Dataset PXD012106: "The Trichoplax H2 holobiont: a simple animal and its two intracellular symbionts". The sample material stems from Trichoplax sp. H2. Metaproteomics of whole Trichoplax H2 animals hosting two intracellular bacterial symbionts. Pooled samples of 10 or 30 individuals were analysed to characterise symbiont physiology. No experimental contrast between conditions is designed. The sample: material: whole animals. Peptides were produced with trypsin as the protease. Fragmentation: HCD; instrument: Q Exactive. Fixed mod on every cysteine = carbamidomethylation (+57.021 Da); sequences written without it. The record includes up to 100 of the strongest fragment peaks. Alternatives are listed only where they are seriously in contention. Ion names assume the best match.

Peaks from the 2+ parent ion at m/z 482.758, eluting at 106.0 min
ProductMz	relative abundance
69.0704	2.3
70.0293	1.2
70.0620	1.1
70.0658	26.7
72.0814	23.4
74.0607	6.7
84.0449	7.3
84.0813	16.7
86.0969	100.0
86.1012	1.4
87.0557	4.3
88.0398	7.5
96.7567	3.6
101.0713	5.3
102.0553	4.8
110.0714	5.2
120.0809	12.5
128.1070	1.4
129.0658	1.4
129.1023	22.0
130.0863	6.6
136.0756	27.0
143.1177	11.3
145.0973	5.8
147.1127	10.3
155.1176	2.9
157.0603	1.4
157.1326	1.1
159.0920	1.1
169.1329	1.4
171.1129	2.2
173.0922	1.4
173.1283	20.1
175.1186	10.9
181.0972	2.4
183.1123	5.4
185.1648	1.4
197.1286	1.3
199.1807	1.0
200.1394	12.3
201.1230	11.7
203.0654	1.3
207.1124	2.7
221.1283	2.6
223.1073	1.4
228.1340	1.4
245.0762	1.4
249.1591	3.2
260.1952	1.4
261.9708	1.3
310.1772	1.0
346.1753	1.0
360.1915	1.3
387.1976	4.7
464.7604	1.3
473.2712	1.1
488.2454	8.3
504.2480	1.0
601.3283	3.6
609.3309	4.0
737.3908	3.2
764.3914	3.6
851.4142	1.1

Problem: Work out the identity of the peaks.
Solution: 175.1186: y1 +R | 387.1976: y3 +PD | 488.2454: y4 +T | 601.3283: y5 +L | 764.3914: y6 +Y | 201.1230: b2 +IS | 183.1123: b2-H2O | 346.1753: b3-H2O | 173.1283: a2 | 70.0658: P immonium | 74.0607: T immonium | 86.0969: L/I immonium | 88.0398: D immonium | 136.0756: Y immonium

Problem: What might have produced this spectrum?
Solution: ISYLTPDR
Estimated confidence: 99%

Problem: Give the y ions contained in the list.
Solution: y1, y3, y4, y5 and y6.

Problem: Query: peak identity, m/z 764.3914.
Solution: Peak m/z 764.3914 -> y6: the last 6 residues (YLTPDR), charge 1+.